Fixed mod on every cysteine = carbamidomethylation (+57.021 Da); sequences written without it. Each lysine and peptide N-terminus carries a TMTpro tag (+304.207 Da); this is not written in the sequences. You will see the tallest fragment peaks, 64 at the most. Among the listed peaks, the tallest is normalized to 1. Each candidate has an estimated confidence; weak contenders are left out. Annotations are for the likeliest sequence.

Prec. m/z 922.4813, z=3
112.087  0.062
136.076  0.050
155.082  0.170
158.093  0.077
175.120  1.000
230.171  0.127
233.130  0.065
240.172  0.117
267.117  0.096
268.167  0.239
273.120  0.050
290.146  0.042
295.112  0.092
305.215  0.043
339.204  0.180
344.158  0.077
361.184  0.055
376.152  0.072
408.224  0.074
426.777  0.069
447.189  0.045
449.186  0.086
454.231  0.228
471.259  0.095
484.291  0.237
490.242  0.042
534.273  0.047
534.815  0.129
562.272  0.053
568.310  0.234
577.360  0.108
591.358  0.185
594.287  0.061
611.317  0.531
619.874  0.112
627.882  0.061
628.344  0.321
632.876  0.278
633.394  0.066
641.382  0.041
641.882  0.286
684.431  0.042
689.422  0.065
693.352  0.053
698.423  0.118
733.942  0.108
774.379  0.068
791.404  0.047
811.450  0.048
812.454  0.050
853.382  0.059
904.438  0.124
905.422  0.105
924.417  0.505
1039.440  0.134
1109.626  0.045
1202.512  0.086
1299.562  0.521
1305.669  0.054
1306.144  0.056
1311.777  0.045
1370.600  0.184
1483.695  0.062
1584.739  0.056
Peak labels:
175.12 y1
1299.56 y10
924.42 y7
641.88 b6 2+
632.88 b6-H2O 2+
484.29 b3 2+
591.36 b5 2+
1370.60 y11
1039.44 y8
534.82 b4 2+
698.42 b7 2+
733.94 b8 2+
1202.51 y9
158.09 y1-NH3
376.15 int(PYD)
426.78 b2 2+
689.42 b7-H2O 2+
112.09 R-NH3 immonium
1483.70 y12
853.38 y6
1584.74 y13
693.35 y5
136.08 Y immonium
447.19 int(APYD)
305.22 tag ion
490.24 y4-NH3
Top candidate: KDDTLTLAPYDACWNAFR
Match probability: 0.99
Modified residues: only the fixed ones | Calculated mass: 2764.4140 Da | Intensity explained: 52% | Bond coverage: 13 of 17 | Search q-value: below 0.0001 | Protein: Translation initiation factor eIF2B subunit gamma (Eif2b3, B1AUN2)

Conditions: Sample species: Mus musculus. Conditions of this sample: material: medial prefrontal cortex. Proteins were proteolysed with trypsin. Mass spectrometer: Orbitrap Fusion Lumos.